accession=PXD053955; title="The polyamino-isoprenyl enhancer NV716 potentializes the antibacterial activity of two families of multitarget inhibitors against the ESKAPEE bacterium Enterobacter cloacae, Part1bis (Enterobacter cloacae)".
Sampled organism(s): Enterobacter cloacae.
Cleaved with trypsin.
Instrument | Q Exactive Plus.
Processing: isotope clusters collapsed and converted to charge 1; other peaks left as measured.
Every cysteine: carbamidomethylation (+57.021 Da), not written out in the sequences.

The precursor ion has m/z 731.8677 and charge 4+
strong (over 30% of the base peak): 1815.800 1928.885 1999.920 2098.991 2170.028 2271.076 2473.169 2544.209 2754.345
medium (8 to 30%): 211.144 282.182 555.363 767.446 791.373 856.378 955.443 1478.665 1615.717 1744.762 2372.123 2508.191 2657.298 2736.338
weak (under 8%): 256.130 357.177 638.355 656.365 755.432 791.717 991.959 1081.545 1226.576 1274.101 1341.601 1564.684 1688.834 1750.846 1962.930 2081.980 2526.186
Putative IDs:
* GIPIATTTAVALAEHHDRDVPYCFNR [very high]
Monoisotopic mass: 2923.4399 Da
Mass error: +0.6 ppm
Share of listed intensity explained: 90%
Cleavages seen: 18 of 25
Stretches of unproven order: G1-I2, R18-D19, P21-R26
Matched peaks:
- internal IP, 211.144
- internal PIA, 282.182
- b8, 755.432
- y20^3+, 791.373
- y6, 856.378
- y7, 955.443
- y16-NH3^2+, 991.959
- y9, 1226.576
- y10, 1341.601
- y11, 1478.665
- y12, 1615.717
- y13, 1744.762
- y14, 1815.800
- y15, 1928.885
- y16, 1999.920
- y17-NH3, 2081.980
- y17, 2098.991
- y18, 2170.028
- y19, 2271.076
- y20, 2372.123
- y21, 2473.169
- y22-H2O, 2526.186
- y22, 2544.209
- y23, 2657.298
- y24-H2O, 2736.338
- y24, 2754.345